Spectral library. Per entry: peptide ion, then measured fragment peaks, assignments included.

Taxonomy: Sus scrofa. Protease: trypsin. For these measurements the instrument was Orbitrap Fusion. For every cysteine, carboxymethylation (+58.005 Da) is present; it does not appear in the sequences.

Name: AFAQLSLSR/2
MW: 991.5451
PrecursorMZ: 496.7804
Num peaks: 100
101.071 3 Imm-Q
102.055 2
110.071 3
120.081 40 Imm-F
120.091 2
127.051 1
129.067 1
129.102 9
130.086 3
131.082 1
134.027 1
136.076 3
143.119 3
147.113 6
156.077 2
157.133 3
158.094 2 y1-NH3
159.077 2
173.092 3
173.128 3 int. LS-CO
173.329 1
173.375 2
173.422 3
173.459 11
173.493 100
173.507 11
173.543 3
173.587 1
173.649 1
173.691 1
175.072 2
175.119 10 y1
183.077 4
183.149 1
185.129 1
185.164 1
187.108 2
188.130 1
191.118 69 a2
199.181 5
200.104 12 int. AQ
201.124 6 int. LS
207.113 2
215.139 2
219.113 31 b2
227.173 1
233.165 7
242.150 2 int. QL
243.133 2
244.166 7
245.126 3 y2-NH3
261.158 2
262.151 5 y2
281.300 1
290.150 9 b3
292.129 2
307.179 2
313.189 2 int. AQL
343.204 7 y6-H2O²⁺
347.171 4 int. FAQ
350.135 1
352.208 2 y6²⁺
370.704 2
375.179 1
375.236 8 y3
378.736 4
388.230 2
414.756 1
418.207 2 b4
429.701 2
461.260 2 y8²⁺
462.192 3
462.268 38 y4
472.160 2
480.619 2
480.713 2
486.266 3
516.315 5
531.289 4 b5
555.351 8
557.342 2 y5-H2O
575.352 50 y5
577.271 6
579.291 2
580.777 3
644.374 7
651.339 2
665.831 3
666.332 4
685.374 2
686.383 8 y6-NH3
690.356 4
703.411 28 y6
731.404 7 b7
739.415 2
756.444 4 y7-H2O
757.426 7 y7-NH3
763.341 2
774.285 3
774.447 66 y7
Conf.: 0.99